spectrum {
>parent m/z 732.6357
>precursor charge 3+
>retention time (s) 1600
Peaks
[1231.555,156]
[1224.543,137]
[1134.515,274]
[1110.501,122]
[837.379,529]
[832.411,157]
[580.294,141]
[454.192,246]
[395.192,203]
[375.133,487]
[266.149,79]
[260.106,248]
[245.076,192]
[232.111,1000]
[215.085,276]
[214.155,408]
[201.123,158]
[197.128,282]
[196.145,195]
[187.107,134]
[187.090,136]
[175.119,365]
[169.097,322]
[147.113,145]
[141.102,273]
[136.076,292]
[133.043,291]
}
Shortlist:
#1 C[Carbamidomethyl]VDVDEC[Carbamidomethyl]SPPAEPC[Carbamidomethyl]GPGH[Carbamidomethyl]R, 35%
Measured neutral mass: 2194.885 Da
Ion assignments: y1 (175.119), y5 (580.294), y7 (837.379), y10 (1134.515), y11 (1231.555), b2 (260.106), b3 (375.133), a1 (133.043), a2 (232.111), int PA-CO (141.102), int PA (169.097), int DE (245.076), int PPA (266.149), int PPAE (395.192)

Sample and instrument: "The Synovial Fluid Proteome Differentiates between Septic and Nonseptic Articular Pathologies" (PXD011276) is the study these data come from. Sample origin: Equus caballus. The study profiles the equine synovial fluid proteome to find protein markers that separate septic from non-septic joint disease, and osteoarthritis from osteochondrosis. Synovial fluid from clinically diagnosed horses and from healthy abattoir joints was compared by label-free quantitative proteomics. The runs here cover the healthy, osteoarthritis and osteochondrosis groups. Experimental condition: material: synovial fluid; health: healthy; collection: post mortem, abattoir; extract: ProteoMiner low-abundance protein enrichment, on-bead tryptic digest. The sample was digested using trypsin. MS/MS acquired on Q Exactive.